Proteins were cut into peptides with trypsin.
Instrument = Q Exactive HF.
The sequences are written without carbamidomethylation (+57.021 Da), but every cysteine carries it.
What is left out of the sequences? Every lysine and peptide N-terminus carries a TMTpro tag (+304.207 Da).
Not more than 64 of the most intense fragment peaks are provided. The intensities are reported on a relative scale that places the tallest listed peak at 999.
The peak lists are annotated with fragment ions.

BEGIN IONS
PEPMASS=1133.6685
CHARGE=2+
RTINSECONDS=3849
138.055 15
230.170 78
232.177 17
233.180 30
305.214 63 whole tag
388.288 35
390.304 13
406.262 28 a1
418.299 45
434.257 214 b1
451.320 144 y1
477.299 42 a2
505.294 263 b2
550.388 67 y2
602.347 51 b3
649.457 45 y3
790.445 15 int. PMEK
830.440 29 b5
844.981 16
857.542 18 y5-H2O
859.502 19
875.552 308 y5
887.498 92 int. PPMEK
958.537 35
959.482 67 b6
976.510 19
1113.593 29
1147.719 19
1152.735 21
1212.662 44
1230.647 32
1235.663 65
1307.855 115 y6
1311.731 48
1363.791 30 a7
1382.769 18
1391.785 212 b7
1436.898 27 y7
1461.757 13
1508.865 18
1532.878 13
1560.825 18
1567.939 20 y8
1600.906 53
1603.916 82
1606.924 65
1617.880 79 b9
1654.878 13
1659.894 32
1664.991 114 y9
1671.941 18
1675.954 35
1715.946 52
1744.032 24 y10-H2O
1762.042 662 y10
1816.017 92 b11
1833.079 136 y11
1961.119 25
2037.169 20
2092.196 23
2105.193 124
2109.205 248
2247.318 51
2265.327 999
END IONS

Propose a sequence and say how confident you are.
EAPPMEKPEVVK
ID confidence: 99%

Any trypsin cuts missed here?
Zero.

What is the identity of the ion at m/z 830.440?
The peak at m/z 830.440 is assigned to b5, which represents the first 5 residues (EAPPM), charge 1+.

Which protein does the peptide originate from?
Small ribosomal subunit protein uS19 (Rps15, P62845), residues 66 to 77; it is shared, with other genes numbering 1.